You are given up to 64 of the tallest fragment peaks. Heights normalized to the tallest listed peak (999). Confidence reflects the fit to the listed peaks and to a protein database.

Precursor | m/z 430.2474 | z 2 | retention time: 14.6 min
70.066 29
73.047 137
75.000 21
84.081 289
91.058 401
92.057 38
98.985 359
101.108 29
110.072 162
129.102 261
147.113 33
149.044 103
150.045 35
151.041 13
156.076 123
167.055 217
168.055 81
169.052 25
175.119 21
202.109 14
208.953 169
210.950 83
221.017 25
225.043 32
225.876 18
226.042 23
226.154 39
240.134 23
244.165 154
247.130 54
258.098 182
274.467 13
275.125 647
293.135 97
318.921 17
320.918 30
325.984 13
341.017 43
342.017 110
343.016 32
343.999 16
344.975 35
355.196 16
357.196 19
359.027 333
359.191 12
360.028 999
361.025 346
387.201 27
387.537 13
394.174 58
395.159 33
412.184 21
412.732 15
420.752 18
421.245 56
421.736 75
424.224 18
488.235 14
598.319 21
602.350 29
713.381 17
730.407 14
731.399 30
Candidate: KETKEPK - 90%
Modifications: none | Chemical formula: C37H66N10O13 | Theoretical neutral mass: 858.4811 Da | Precursor error: -1.0 ppm | Intensity explained: 18% | Cleavages seen: 5 of 6 | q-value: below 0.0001 | Protein match: Protein transport protein Sec16A (SEC16A, O15027)
Fragment assignments: [(147.11, "y1"), (244.17, "y2"), (602.35, "y5"), (731.40, "y6"), (359.19, "b3"), (713.38, "b6"), (357.20, "b6++"), (129.10, "y1-H2O"), (226.15, "y2-H2O"), (355.20, "y3-H2O"), (240.13, "b2-H2O"), (598.32, "b5-H2O"), (101.11, "a1"), (421.25, "p-H2O++"), (421.74, "p-NH3++"), (70.07, "immonium P"), (84.08, "immonium K-NH3")]

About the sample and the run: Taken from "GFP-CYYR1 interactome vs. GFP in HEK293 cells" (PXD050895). Sample source (organism): Homo sapiens. The sample: strain: HEK293; material: cell lysate; extract: GFP-Trap affinity pull-down. Enzyme used for proteolysis: trypsin. Spectra from Q Exactive HF-X, fragmentation method HCD.